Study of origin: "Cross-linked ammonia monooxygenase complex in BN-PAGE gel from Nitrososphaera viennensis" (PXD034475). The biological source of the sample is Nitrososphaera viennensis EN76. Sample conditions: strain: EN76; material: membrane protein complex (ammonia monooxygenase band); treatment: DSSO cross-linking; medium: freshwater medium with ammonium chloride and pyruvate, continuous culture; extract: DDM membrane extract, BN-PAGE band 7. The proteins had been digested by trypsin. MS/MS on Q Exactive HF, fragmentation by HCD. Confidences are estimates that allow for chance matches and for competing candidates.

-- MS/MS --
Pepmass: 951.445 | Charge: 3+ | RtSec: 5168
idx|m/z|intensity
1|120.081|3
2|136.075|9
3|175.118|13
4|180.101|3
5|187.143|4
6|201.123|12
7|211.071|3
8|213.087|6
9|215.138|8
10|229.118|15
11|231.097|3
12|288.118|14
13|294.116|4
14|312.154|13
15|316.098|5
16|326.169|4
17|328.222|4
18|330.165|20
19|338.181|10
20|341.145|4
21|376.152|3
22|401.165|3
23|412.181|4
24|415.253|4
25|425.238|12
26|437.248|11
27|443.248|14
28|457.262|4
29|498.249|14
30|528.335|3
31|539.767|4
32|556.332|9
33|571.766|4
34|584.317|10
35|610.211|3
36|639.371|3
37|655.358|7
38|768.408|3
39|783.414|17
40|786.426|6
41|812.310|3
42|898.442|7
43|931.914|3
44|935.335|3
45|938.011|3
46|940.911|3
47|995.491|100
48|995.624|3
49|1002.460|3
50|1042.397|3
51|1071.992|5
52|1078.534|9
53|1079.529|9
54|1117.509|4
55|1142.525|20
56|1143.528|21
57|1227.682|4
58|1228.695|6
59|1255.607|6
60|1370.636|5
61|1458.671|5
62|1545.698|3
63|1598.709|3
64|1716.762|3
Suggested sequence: VETLITESTYGNSSDIM[Oxidation]PDQAFVYR [99%]
Chemical formula: C124H190N30O45S
Calculated monoisotopic mass: 2851.3222 Da
Protein: Transcription termination factor FttA (fttA, A0A060HNU8)
Position in protein: 438-462
Organism: Nitrososphaera viennensis
Residues the ladder does not order: V1-E2, T6-E7, S8-S14
What each peak is: 120.081 (imm. F); 136.075 (imm. Y); 175.118 (y1); 187.143 (int(TL-CO)); 201.123 (a2); 213.087 (int(PD)); 215.138 (int(TL)); 229.118 (b2); 231.097 (int(ET)); 312.154 (b3-H2O); 328.222 (int(TLI)); 330.165 (b3); 338.181 (y2); 341.145 (int(PDQ)); 376.152 (int(DIM[Oxidation])); 412.181 (int(PDQA)); 415.253 (a4); 425.238 (b4-H2O); 437.248 (y3); 443.248 (b4); 457.262 (int(ETLI)); 498.249 (y8 2+); 528.335 (a5); 539.767 (y9-CH4SO 2+); 556.332 (b5); 571.766 (y9 2+); 584.317 (y4); 639.371 (b6-H2O); 655.358 (y5); 768.408 (b7-H2O); 783.414 (y6); 786.426 (b7); 898.442 (y7); 995.491 (y8); 1078.534 (y9-CH4SO); 1079.529 (y9-CH4SO M+1); 1142.525 (y9); 1143.528 (y9 M+1); 1255.607 (y10); 1370.636 (y11)